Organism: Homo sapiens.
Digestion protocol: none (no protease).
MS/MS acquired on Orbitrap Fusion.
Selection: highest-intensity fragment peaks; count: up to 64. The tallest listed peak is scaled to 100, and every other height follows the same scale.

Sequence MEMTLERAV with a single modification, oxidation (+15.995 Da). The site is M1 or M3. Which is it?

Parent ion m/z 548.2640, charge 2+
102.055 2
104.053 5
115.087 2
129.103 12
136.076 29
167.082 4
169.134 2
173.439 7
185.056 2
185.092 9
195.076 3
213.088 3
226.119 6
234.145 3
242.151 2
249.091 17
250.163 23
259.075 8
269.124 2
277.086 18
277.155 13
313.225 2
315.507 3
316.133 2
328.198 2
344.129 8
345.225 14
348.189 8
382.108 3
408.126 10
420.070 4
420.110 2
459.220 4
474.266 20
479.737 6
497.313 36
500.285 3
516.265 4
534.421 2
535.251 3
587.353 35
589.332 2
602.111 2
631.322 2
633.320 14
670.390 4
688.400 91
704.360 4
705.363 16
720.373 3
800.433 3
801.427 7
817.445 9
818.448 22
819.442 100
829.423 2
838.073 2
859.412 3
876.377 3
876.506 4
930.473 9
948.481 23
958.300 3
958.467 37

The fragment evidence, b2 at 277.086, y7 at 819.442 and y8 at 948.481, agrees with M1 but not with M3. Assigned site M1: M[+15.9949]EMTLERAV.

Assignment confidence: high
Assignments: imm E at 102.06; imm M at 104.05; b2-CH4SO at 213.09; a2 at 249.09; b2-H2O at 259.08; b2 at 277.09; y3-NH3 at 328.20; b3-CH4SO at 344.13; y3 at 345.23; b3 at 408.13; y4 at 474.27; int TLER at 500.29; p-CH4SO++ at 516.27; y5 at 587.35; y6-H2O at 670.39; y6 at 688.40; y7-H2O at 801.43; y7 at 819.44; y8-H2O at 930.47; y8 at 948.48